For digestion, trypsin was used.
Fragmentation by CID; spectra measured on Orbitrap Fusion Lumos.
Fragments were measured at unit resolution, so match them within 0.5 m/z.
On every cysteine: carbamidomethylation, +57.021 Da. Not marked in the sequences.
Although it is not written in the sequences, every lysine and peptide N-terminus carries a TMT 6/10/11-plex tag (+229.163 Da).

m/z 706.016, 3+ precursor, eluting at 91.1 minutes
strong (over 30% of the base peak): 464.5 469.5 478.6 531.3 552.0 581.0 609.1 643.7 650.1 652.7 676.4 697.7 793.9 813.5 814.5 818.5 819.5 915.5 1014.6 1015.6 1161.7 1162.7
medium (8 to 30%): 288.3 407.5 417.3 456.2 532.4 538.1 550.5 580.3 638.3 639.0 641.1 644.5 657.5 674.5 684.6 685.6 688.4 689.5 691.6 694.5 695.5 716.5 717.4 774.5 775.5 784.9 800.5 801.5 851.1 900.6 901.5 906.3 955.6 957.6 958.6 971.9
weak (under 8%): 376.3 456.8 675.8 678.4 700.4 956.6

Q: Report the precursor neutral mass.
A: 2115.026 Da, calculated as (m/z − 1.00728) × 3.

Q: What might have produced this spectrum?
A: SVDWTHFGGSPPSDEIR
Est. probability: 0.99

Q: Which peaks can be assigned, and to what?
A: 478.6 is b(6)++ | 652.7 is b(10)++ | 1014.6 is y(10) | 813.5 is y(7) | 552.0 is b(7)++ | 1015.6 is y(10) M+1 | 531.3 is b(3) | 818.5 is b(5) | 814.5 is y(7) M+1 | 793.9 is y(14)++ | 650.1 is y(12)++ | 819.5 is b(5) M+1 | 609.1 is b(9)++ | 1161.7 is y(11) | 957.6 is y(9) | 407.5 is y(7)++ | 580.3 is b(8)++ | 851.1 is y(15)++ | 532.4 is y(4) | 288.3 is y(2) | 800.5 is b(5)-H2O | 717.4 is b(4) | 958.6 is y(9) M+1 | 971.9 is b(16)++ | 955.6 is b(6) | 900.6 is y(8) or y(16)++ | 716.5 is y(6) | 641.1 is y(12)-H2O++ | 417.3 is y(3) | 956.6 is b(6) M+1